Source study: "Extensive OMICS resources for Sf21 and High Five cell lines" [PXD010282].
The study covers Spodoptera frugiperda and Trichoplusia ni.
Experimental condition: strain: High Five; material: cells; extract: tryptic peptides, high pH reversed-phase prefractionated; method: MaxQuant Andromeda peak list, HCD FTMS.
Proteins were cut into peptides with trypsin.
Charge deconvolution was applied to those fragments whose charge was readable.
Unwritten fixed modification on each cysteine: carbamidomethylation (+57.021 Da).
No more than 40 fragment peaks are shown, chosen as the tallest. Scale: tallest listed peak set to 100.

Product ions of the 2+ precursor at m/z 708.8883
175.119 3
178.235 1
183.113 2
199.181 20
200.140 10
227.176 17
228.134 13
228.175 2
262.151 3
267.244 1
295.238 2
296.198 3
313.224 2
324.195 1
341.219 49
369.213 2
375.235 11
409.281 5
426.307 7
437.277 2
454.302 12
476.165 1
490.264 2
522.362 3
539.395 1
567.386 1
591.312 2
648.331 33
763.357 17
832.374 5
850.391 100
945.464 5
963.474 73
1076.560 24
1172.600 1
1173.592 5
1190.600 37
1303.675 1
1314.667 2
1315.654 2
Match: LLNLLSDGTDISR
Est. probability: 99%
Mods: none
Intensity explained: 94%
Backbone bonds with an ion: 12 of 12
From protein: separase (LOC113502987, A0A7E5WIP6)
Species: Trichoplusia ni
Precursor neutral mass: 1415.762 Da
Order not shown by the fragments: none
Fragment assignments: 175.12 y1, 199.18 a2, 200.14 int. LN-28, 227.18 b2, 228.13 int. LN, 262.15 y2, 313.22 a3, 324.20 b3-17, 341.22 b3, 375.24 y3, 426.31 a4, 437.28 b4-17, 454.30 b4, 490.26 y4, 539.40 a5, 567.39 b5, 591.31 y5, 648.33 y6, 763.36 y7, 832.37 y8-18, 850.39 y8, 945.46 y9-18, 963.47 y9, 1076.56 y10, 1172.60 y11-18, 1190.60 y11, 1303.68 y12